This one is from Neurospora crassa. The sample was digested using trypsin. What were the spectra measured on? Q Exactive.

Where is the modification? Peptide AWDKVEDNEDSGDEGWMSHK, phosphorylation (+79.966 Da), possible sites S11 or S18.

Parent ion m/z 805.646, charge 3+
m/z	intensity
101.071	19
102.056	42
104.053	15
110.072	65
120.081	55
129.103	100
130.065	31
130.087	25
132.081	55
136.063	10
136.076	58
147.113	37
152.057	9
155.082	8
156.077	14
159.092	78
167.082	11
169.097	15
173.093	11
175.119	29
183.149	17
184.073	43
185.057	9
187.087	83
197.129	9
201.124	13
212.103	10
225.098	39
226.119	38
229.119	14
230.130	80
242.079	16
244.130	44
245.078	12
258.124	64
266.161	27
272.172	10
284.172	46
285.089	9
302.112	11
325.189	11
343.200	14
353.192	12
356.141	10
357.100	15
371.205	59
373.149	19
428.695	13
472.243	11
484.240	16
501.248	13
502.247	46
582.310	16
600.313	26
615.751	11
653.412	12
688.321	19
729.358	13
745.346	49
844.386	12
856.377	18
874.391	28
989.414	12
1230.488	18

Position of the modification: S11. Written out: AWDKVEDNEDS[Phospho]GDEGWMSHK. S11 fits y_3 at 371.205, y_4 at 502.247 and y_6 at 745.346; the alternative, S18, fails to.

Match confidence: confident
Fragment assignments: 129.103 y_1-H2O | 230.130 a_2 | 159.092 imm. W | 110.072 imm. H | 258.124 b_2 | 371.205 y_3 | 745.346 y_6 | 284.172 y_2 | 502.247 y_4 | 244.130 DK internal | 102.056 imm. E | 225.098 SH internal | 147.113 y_1 | 874.391 y_7 | 266.161 y_2-H2O | 600.313 b_5 | 130.087 y_1-NH3 | 688.321 y_5 | 373.149 b_3 | 1230.488 y_11-H3PO4 | 856.377 y_7-H2O | 582.310 b_5-H2O | 484.240 y_4-H2O | 104.053 imm. M | 229.119 VE internal | 343.200 DKV internal | 501.248 b_4 | 428.695 y_7-H2O 2+ | 729.358 b_6 | 201.124 VE-CO internal | 989.414 y_8 | 844.386 b_7 | 245.078 ED internal | 353.192 y_3-H2O | 615.751 y_11-H3PO4 2+ | 302.112 WD internal | 472.243 DKVE internal | 356.141 MSH internal